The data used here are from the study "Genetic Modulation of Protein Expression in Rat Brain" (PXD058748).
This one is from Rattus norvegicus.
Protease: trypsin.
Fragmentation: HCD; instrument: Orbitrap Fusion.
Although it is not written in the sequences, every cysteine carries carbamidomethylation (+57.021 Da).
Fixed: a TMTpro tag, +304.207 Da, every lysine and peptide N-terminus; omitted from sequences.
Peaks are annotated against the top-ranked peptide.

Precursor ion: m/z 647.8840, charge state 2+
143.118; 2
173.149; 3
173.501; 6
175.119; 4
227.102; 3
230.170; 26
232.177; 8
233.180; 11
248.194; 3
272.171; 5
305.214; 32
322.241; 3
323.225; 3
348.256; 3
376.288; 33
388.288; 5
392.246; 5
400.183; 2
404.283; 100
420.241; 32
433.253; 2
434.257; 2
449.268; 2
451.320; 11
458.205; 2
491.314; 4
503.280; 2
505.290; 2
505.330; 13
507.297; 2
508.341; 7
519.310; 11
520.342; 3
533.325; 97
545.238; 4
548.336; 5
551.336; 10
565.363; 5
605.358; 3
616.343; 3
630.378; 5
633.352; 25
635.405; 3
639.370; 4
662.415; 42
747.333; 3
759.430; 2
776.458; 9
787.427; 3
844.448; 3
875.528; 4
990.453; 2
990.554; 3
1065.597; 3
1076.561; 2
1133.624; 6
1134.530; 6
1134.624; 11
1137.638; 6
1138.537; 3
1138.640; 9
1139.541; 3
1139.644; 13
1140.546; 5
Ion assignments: {"451.320": "y1", "508.341": "y2", "565.363": "y3", "662.415": "y4", "776.458": "y5", "875.528": "y6", "420.241": "b1", "519.310": "b2", "633.352": "b3", "787.427": "b5", "844.448": "b6", "548.336": "y3-NH3", "759.430": "y5-NH3", "392.246": "a1", "491.314": "a2", "605.358": "a3", "639.370": "p-NH3^2+", "305.214": "tag ion"}
Peptide candidates:
1. DVNPGGK	0.99
Modifications: only the fixed ones
Formula: C44[13C]14H97N11[15N]4O17
Mass error: -0.3 ppm
Bonds covered: 6 of 6
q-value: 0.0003
Measured neutral mass: 1293.753 Da
Residues whose order the peaks leave open: none